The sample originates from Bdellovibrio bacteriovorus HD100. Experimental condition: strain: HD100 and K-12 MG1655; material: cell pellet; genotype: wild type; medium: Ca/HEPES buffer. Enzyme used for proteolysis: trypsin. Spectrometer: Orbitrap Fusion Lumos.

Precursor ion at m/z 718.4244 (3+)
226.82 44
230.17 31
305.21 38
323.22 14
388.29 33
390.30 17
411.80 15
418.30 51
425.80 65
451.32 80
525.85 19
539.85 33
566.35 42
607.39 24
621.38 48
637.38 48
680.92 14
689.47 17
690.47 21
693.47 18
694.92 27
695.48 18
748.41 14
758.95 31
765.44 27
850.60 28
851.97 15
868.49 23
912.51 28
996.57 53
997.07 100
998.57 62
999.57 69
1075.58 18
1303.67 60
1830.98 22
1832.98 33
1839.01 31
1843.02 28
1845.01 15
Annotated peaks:
| m/z | ion |
|---|---|
| 451.32 | y1 +K(tmtpro) |
| 566.35 | y2 +D |
| 637.38 | y3 +A |
| 765.44 | y4 +Q |
| 912.51 | y5 +F |
| 1075.58 | y6 +Y |
| 1303.67 | y8 +PM |
| 868.49 | y9++ +K(tmtpro) |
| 418.30 | b1 +(tmtpro)-L |
| 850.60 | b2 +K(tmtpro) |
| 425.80 | b2++ |
| 539.85 | b4++ +PM |
| 621.38 | b5++ +Y |
| 694.92 | b6++ +F |
| 758.95 | b7++ +Q |
| 851.97 | b9++ +AD |
| 748.41 | y4-NH3 |
| 390.30 | a1 |
| 305.21 | whole tag |
Putative IDs: {"(tmtpro)-LK(tmtpro)PMYFQADK(tmtpro)": "99%"}
Mods: a TMTpro tag on the N-terminus, a TMTpro tag on K2 and a TMTpro tag on K10 | Molecular formula: C82[13C]21H164N16[15N]6O24S | Theoretical neutral mass: 2152.2536 Da | Intensity explained: 50% | Bond coverage: 8 of 9 | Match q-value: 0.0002 | Protein match: Uncharacterized protein (Bd2391, Q6MKJ7) | Order not shown by the fragments: P3-M4